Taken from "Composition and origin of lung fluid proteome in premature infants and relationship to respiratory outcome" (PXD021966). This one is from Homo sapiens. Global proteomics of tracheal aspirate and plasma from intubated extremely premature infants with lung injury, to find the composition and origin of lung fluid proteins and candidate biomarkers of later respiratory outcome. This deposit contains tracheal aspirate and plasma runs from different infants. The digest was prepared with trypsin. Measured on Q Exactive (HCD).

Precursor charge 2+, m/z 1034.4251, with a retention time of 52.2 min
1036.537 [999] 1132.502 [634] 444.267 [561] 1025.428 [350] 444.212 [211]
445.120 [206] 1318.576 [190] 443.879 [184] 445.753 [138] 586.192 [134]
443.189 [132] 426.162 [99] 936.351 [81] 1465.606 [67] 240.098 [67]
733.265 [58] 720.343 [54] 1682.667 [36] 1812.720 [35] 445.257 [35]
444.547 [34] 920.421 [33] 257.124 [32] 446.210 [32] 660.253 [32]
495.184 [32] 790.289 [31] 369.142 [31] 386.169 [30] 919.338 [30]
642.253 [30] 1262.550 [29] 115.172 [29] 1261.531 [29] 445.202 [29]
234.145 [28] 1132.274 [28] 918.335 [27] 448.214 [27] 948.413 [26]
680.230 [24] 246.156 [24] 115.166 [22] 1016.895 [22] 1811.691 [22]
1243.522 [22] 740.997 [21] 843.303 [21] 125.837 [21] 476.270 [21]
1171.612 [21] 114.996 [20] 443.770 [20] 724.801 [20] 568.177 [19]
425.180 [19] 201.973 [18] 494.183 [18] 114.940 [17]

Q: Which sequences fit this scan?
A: QQEGC(+57.02)FGEPDAEDEELSK (99%)

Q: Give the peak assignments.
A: 1132.502 (y10), 1025.428 (precursor-H2O++), 1318.576 (y12), 586.192 (b5-NH3), 443.189 (b4), 426.162 (b4-NH3), 936.351 (b8), 1465.606 (y13), 240.098 (b2-NH3), 733.265 (b6-NH3), 720.343 (y6), 1682.667 (y15), 920.421 (y8), 257.124 (b2), 790.289 (b7-NH3), 369.142 (b3-NH3), 386.169 (b3), 919.338 (b8-NH3), 1261.531 (y11), 234.145 (y2), 918.335 (b8-H2O), 1243.522 (y11-H2O), 476.270 (y4), 724.801 (y13-NH3++), 425.180 (b4-H2O)

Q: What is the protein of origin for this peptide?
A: UPF0764 protein C16orf89 (C16orf89, Q6UX73), residues 281 to 298.